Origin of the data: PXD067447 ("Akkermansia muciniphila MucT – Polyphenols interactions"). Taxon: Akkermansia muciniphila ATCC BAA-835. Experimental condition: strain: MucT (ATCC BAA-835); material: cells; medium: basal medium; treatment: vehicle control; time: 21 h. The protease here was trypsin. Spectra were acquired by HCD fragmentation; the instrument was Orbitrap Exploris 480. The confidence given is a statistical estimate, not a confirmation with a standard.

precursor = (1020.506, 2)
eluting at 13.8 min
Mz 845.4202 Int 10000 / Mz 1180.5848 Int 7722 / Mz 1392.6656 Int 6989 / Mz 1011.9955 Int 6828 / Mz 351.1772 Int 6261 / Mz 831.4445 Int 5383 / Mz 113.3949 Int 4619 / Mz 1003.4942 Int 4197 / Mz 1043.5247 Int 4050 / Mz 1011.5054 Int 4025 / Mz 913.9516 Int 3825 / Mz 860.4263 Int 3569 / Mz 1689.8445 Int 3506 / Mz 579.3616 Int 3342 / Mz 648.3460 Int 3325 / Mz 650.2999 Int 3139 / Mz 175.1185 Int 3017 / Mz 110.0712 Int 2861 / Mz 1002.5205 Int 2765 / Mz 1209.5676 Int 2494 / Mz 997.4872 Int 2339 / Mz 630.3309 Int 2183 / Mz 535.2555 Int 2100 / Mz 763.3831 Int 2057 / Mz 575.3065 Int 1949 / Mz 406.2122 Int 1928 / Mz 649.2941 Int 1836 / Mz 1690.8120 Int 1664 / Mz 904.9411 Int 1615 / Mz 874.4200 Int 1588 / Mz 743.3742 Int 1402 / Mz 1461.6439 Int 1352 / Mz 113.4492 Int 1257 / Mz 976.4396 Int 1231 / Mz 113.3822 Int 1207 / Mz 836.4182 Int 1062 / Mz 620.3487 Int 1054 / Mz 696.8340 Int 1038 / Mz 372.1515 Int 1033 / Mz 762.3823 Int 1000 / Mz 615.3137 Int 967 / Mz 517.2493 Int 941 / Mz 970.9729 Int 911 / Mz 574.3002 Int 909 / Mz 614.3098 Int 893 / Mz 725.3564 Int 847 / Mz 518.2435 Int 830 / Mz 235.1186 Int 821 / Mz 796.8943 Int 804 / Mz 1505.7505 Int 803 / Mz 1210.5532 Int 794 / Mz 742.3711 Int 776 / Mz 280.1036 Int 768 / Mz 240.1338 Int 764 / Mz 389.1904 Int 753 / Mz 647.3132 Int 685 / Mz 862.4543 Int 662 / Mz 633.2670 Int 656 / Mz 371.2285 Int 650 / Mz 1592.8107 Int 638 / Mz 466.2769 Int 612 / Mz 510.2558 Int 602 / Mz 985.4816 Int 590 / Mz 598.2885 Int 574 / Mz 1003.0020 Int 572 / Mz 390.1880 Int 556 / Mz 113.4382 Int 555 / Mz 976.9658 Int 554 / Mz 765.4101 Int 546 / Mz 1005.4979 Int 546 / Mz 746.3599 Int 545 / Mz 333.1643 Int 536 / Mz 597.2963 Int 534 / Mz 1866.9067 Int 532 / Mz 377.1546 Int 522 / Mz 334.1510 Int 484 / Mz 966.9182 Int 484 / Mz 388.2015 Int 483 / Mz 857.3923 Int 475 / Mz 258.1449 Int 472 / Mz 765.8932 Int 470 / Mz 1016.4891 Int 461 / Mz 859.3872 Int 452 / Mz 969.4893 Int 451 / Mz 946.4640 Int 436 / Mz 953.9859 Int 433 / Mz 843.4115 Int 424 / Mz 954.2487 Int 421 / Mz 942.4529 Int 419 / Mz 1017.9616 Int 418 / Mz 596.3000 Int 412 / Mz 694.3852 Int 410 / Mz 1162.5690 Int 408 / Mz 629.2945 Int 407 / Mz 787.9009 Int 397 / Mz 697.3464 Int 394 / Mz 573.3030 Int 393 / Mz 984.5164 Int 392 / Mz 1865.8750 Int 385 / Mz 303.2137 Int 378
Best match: VNHPSLPDHPDHDLYKR 99%
Calculated monoisotopic mass: 2038.9973 Da | Backbone bonds with an ion: 15 of 16 | Protein: O-acetylhomoserine/O-acetylserine sulfhydrylase (Amuc_2013, B2UP52) | Protein's organism: Akkermansia muciniphila | Measured neutral mass: 2038.997 Da | Order not fixed by the main ion series: P7-D8
Matched peaks: y1 = 175.12 | y2 = 303.21 | y3 = 466.28 | y4 = 579.36 | y5 = 694.39 | y6 = 831.44 | y7 = 946.46 | y8 = 1043.52 | y9 = 1180.58 | y11 = 1392.67 | y11^2 = 696.83 | y12 = 1505.75 | y13^2 = 796.89 | y14 = 1689.84 | y14^2 = 845.42 | y15^2 = 913.95 | y16^2 = 970.97 | b3 = 351.18 | b5 = 535.26 | b6 = 648.35 | b8 = 860.43 | b9 = 997.49 | b11 = 1209.57 | b13 = 1461.64 | b16 = 1865.88 | y9-H2O = 1162.57 | y14-H2O^2 = 836.42 | y15-H2O^2 = 904.94 | b3-H2O = 333.16 | b3-NH3 = 334.15 | b5-H2O = 517.25 | b6-H2O = 630.33 | a6 = 620.35 | a9 = 969.49 | precursor-H2O^2 = 1011.51 | precursor-NH3^2 = 1012.00 | internal-HP = 235.12 | internal-PSLPD = 510.26 | internal-PSLPDH = 647.31 | imm. H = 110.07